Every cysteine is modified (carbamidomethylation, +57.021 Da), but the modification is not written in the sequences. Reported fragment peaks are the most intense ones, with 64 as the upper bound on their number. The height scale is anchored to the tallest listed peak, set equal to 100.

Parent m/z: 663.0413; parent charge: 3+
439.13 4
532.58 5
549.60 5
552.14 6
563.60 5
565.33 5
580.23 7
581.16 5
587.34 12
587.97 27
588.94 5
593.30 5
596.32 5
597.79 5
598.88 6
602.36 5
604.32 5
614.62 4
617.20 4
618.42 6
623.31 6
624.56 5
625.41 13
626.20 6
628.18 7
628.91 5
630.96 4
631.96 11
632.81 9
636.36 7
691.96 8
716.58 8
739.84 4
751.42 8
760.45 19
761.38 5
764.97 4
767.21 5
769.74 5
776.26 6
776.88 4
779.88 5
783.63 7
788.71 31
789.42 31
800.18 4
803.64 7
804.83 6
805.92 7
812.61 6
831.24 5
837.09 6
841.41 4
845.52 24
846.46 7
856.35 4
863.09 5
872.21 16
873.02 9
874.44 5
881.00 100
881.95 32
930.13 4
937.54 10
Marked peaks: y5 580.23, y6 716.58, y13^2+ 760.45, y14^2+ 788.71, y15^2+ 845.52, y16^2+ 881.00, y16^3+ 587.97, y17^2+ 937.54, y17^3+ 625.41, b6-H2O 587.34
Rank 1: IIALGHSGFEMDK(+8)LIAQK(+8)
Est. probability: 99%
Chemical formula: C77[13C]12H147N19[15N]4O25S
Precursor error: +3.9 ppm
Backbone bonds with an ion: 7 of 17
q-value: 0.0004
Source protein: 5'-nucleotidase (NT5E, P21589)
Location: 215-232
Species: Homo sapiens
Observed mass: 1986.102 Da
Order not shown by the fragments: H6-D12, L14-K18

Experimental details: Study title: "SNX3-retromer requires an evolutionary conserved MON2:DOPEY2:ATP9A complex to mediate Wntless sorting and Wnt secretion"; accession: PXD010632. This one is from Homo sapiens. Experimental condition: strain: RPE-1; material: cell lysate; extract: GFP nanotrap immunoprecipitation; silac channels: GFP (light), GFP-SNX3 (medium), GFP-SNX12 (heavy). enzyme=trypsin. Acquired on LTQ Orbitrap Velos with CID. Low-resolution MS/MS; allow 0.5 m/z on fragment masses.